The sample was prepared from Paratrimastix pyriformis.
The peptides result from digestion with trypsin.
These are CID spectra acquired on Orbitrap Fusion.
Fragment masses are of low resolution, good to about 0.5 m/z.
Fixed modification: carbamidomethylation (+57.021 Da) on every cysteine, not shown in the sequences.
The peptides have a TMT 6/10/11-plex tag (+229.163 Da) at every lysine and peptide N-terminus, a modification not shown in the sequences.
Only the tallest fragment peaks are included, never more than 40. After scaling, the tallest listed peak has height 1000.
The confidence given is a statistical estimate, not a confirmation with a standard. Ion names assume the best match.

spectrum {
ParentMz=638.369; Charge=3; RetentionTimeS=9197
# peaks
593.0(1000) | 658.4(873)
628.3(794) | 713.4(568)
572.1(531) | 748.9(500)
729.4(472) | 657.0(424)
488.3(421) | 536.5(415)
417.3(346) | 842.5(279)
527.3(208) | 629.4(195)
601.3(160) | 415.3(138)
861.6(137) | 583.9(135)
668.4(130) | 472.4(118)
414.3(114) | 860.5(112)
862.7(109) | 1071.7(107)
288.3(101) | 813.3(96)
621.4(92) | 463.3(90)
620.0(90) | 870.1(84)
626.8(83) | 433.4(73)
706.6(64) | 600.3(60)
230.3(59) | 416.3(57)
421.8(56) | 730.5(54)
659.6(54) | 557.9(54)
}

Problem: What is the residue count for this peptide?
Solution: Residues: 16.

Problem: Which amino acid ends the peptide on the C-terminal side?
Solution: R (arginine).

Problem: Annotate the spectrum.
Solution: y2 288.3, y3 417.3, y4 488.3, y5 601.3, y6 658.4, y7 729.4, b2 414.3, b4 600.3, b7^2+ 472.4, b9^2+ 593.0, b10^2+ 628.3, b11^2+ 657.0, b13^2+ 748.9, b14^2+ 813.3, b15^2+ 870.1, b9-H2O^2+ 583.9, b8-H2O^2+ or y10-H2O^2+ 527.3, y10^2+ or b8^2+ 536.5, b5 or b12^2+ 713.4, b6 or y8 842.5, y10 or b8 1071.7, y6 isotope 659.6, y7 isotope 730.5

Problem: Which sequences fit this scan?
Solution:
1) LAGELETQLAGLAELR - 0.99